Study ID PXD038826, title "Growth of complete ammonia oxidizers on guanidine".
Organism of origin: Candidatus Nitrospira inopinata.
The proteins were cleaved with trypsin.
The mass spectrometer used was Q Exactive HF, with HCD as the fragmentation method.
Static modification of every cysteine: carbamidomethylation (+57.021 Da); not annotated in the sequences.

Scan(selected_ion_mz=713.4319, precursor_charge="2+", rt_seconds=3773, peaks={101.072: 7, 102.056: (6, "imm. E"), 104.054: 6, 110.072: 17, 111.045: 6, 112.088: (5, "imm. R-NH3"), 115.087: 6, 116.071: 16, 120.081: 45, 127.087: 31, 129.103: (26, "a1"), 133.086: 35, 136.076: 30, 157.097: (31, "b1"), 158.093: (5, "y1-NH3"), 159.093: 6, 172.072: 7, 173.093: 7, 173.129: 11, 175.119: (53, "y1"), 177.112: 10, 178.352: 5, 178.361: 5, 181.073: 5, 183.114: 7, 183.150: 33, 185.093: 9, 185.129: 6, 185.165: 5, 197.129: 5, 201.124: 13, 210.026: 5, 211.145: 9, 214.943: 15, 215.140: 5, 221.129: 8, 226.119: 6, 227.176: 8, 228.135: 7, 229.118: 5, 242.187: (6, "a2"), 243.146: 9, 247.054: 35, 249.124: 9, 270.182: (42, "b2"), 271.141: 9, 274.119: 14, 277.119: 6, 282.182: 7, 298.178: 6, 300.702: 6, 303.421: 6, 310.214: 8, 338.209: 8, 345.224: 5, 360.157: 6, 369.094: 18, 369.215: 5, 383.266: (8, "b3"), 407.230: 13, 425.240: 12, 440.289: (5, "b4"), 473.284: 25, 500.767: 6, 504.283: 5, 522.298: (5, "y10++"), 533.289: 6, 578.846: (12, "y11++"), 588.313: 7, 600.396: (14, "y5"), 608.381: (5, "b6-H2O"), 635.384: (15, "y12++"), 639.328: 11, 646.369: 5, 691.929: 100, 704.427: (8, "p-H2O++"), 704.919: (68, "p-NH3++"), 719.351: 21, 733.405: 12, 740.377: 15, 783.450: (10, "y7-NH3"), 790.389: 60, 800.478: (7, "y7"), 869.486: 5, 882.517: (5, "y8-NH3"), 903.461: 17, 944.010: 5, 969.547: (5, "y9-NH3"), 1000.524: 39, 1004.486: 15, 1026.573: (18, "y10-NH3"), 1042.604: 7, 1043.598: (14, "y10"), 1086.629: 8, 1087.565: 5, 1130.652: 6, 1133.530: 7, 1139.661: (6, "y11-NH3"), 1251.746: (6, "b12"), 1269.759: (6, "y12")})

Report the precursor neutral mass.
By the relation M = (m/z − 1.00728) × 2, M is 1424.849 Da.

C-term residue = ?
Arginine, R.

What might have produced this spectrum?
(+43.01)-LLLGSVAEGVLRR, probability 90%

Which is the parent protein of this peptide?
Putative Universal stress protein (NITINOP_0701, A0A0S4KMJ7), residues 263 to 275.

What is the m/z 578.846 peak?
The ion observed at m/z 578.846 is y11++. It represents the last 11 residues (LGSVAEGVLRR), charge 2+.